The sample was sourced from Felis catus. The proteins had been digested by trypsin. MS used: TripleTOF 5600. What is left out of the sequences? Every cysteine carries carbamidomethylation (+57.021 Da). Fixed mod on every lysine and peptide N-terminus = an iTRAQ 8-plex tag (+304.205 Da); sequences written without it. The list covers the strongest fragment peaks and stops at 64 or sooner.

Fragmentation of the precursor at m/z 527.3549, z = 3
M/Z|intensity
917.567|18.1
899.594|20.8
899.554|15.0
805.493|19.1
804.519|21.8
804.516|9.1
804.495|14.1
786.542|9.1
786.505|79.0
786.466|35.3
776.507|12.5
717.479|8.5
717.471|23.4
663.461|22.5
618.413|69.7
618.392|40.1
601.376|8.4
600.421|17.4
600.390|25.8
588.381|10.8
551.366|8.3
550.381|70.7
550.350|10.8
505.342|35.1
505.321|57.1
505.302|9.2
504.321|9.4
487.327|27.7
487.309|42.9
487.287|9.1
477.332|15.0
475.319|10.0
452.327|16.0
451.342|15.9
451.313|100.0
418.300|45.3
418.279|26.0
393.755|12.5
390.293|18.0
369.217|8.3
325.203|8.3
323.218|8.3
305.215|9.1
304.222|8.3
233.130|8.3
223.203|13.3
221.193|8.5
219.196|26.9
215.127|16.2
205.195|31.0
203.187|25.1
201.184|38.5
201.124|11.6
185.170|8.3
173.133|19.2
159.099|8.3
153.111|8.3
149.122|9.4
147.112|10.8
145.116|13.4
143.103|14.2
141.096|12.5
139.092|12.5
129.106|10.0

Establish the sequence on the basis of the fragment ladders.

The 3+ precursor at m/z 527.3549 corresponds to a neutral mass of 1579.043 Da.

Start at 19.018 (water plus a proton) and follow the y series from the C-terminus:
y1 451.313: +432.295 = K(+304.21)
y2 550.381: +99.068 = V
y3 663.461: +113.080 = L/I
The whole peptide (MH+) lies 916.59 above the last y ion, matching an unresolved gap

b series, N-terminal residue first, counted from a proton (1.007):
b1 418.300: +417.293 = L/I with the terminal +304.21
b2 505.321: +87.021 = S
b3 618.413: +113.092 = L/I
b4 717.479: +99.066 = V
b5 804.516: +87.037 = S

The complement of y 663.461 lies 113.08 from b 804.516: L/I

The peptide assignment is LSLVSLLVK, for which the calculated mass is 1579.053 Da. The masses do not tell L from I, so that choice is not read from the ladders.

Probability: 99%
What each peak is: y1 (451.313); y2 (550.381); y3 (663.461); b1 (418.300); b2 (505.321); b3 (618.413); b4 (717.479); b5 (804.516); b2-18 (487.327); b3-18 (600.390); b5-18 (786.505); b6-18 (899.594); a1 (390.293); a2 (477.332)